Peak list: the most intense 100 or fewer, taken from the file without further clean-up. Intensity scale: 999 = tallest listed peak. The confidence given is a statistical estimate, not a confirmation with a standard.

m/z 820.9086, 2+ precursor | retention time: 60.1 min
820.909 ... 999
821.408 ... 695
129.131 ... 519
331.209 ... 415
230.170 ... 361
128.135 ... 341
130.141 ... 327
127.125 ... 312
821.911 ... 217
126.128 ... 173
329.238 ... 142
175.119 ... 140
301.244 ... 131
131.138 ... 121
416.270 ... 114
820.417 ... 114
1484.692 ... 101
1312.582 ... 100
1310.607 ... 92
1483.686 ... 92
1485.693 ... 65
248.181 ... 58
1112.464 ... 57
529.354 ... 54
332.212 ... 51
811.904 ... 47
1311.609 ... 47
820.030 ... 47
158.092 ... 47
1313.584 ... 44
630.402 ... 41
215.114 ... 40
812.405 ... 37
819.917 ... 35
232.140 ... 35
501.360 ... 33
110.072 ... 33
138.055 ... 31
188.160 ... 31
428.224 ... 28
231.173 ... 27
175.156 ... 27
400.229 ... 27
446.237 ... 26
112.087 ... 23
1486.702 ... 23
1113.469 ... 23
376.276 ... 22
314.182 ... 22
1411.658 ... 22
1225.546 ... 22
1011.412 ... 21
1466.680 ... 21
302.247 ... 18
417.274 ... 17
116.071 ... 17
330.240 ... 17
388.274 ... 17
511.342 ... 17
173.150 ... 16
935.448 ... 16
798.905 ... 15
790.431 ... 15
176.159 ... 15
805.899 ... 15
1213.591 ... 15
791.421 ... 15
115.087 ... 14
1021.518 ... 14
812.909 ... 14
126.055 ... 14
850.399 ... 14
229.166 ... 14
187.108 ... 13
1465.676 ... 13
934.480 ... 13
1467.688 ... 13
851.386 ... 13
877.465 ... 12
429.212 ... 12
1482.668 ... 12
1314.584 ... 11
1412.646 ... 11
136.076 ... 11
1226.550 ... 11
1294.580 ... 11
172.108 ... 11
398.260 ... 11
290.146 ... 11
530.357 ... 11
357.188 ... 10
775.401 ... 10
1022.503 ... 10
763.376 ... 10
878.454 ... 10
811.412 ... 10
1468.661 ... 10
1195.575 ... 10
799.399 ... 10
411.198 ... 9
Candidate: (tmt)-VSITC(cam)SGSSSN(deam)VGR - almost certain, 99%
Chemical formula: C62[13C]4H114N19[15N]O26S | Error: -0.7 ppm | Intensity explained: 85% | Backbone bonds with an ion: 12 of 13 | Order not shown by the fragments: none
Peak identities:
* 112.09 = immonium R-NH3
* 126.13 = tag reporter
* 127.13 = tag reporter
* 128.14 = tag reporter
* 129.13 = tag reporter
* 130.14 = tag reporter
* 131.14 = tag reporter
* 158.09 = y1-NH3+
* 175.12 = y1+
* 215.11 = y2-NH3+
* 230.17 = whole tag
* 231.17 = whole tag M+1
* 232.14 = y2+
* 301.24 = a1+
* 302.25 = a1+ M+1
* 314.18 = y3-NH3+
* 329.24 = b1+
* 330.24 = b1+ M+1
* 331.21 = y3+
* 332.21 = y3+ M+1
* 388.27 = a2+
* 398.26 = b2-H2O+
* 416.27 = b2+
* 417.27 = b2+ M+1
* 428.22 = y4-H2O+
* 429.21 = y4-NH3+
* 446.24 = y4+
* 501.36 = a3+
* 511.34 = b3-H2O+
* 529.35 = b3+
* 530.36 = b3+ M+1
* 630.40 = b4+
* 790.43 = b5+
* 811.90 = precursor-H2O++
* 812.41 = precursor-H2O++ M+1
* 812.91 = precursor-H2O++ M+2
* 820.91 = precursor++
* 821.41 = precursor++ M+1
* 821.91 = precursor++ M+2
* 851.39 = y9+
* 877.47 = b6+
* 934.48 = b7+
* 1011.41 = y10+
* 1021.52 = b8+
* 1112.46 = y11+
* 1113.47 = y11+ M+1
* 1195.58 = b10+
* 1225.55 = y12+
* 1226.55 = y12+ M+1
* 1294.58 = y13-H2O+
* 1310.61 = b11+
* 1311.61 = b11+ M+1
* 1312.58 = y13+
* 1313.58 = y13+ M+1
* 1314.58 = y13+ M+2

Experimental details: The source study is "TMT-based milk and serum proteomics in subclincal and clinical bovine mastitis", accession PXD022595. The sample analysed here came from Bos taurus. Recorded for this sample: material: serum. Protease for the digest: trypsin. Data were collected on Q Exactive.